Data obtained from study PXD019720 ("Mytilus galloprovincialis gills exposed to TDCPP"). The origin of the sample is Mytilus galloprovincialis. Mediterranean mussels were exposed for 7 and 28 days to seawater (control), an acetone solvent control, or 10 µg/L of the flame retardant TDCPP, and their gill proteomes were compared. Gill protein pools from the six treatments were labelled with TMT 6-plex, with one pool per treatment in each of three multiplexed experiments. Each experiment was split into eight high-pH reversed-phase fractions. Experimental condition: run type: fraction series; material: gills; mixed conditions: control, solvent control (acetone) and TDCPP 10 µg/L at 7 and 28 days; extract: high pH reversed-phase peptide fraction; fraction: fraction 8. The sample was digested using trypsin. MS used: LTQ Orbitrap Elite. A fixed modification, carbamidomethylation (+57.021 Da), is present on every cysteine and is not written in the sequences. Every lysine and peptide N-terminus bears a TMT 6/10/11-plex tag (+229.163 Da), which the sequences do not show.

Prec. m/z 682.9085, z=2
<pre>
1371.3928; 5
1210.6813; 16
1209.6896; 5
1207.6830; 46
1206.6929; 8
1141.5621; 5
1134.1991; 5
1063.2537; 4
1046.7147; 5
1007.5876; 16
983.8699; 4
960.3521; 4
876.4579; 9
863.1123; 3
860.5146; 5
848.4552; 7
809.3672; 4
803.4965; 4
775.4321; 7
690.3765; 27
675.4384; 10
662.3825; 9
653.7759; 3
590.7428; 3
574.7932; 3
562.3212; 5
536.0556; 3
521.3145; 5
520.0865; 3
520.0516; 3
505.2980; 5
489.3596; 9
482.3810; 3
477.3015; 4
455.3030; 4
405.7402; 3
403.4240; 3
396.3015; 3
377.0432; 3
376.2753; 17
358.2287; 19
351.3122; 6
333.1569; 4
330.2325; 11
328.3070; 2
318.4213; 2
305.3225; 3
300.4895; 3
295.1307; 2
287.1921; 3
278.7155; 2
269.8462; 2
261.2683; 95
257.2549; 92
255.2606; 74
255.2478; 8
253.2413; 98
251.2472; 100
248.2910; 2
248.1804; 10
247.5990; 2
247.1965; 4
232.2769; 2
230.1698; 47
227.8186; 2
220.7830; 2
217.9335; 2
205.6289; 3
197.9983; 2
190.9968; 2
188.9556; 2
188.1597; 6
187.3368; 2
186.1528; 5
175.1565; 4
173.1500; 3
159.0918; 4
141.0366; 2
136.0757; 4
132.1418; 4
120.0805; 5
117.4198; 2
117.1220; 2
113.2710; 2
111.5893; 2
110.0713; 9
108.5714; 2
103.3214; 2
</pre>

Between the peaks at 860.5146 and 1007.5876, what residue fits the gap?
The distance between the peaks is 147.0730, which fits the residue mass of phenylalanine (F), 147.0684.

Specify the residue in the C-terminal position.
Lysine (K)

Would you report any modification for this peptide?
No, nothing to report.

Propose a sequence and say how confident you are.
{"QFGQWLK": "99%"}

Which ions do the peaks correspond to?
{"120.0805": "imm. F", "159.0918": "imm. W", "230.1698": "whole tag", "330.2325": "a1", "358.2287": "b1", "376.2753": "y1", "477.3015": "a2", "489.3596": "y2", "505.2980": "b2", "562.3212": "b3", "662.3825": "a4", "675.4384": "y3", "690.3765": "b4", "803.4965": "y4", "860.5146": "y5", "876.4579": "b5", "1007.5876": "y6"}

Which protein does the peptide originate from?
alpha-L-fucosidase (MGAL_10B090595, A0A8B6FU21), residues 234 to 240 (shared; other genes: 2).

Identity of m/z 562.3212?
The ion b3 accounts for m/z 562.3212: the first 3 residues (QFG), charge 1+.

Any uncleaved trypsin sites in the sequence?
None were missed.

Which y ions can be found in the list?
y1, y2, y3, y4, y5 and y6.